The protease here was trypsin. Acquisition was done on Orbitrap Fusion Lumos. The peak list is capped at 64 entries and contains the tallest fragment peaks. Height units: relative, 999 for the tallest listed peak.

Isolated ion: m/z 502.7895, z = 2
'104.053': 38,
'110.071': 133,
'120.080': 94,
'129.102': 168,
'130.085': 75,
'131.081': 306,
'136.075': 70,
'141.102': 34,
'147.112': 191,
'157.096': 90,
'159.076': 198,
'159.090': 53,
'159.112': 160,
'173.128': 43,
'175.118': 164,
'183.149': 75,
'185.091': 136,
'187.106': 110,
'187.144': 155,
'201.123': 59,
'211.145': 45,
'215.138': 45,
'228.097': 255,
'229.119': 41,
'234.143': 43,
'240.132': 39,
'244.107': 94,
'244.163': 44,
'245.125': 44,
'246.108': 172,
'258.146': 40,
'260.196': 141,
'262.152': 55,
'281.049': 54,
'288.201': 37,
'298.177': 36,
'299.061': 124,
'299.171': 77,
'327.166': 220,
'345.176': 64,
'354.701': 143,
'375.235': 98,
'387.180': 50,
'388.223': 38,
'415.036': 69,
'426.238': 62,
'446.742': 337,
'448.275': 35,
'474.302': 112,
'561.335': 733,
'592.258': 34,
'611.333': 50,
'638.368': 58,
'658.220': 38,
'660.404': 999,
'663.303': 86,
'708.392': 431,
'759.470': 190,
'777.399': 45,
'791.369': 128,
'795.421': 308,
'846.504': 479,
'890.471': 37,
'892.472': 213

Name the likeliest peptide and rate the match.
1. SASVVSVISR, 0.99

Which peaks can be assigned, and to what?
a2 (131.081) | b2 (159.076) | internal-SV-CO (159.112) | internal-IS-CO (173.128) | y1 (175.118) | internal-SV (187.106) | internal-IS (201.123) | b3-H2O (228.097) | internal-ASV-H2O (240.132) | y2-NH3 (245.125) | b3 (246.108) | internal-ASV (258.146) | y2 (262.152) | b4-H2O (327.166) | b4 (345.176) | y3 (375.235) | b5-H2O (426.238) | y4 (474.302) | y5 (561.335) | y6 (660.404) | y7 (759.470) | y8 (846.504)
Probable second peptide in the scan: IPSPYTLSK, 2+, precursor 503.28. Ions: y1 (147.112) | b2 (211.145) | y2 (234.143) | b3 (298.177) | y4 (448.275) | y6 (708.392) | y7 (795.421) | y8 (892.472)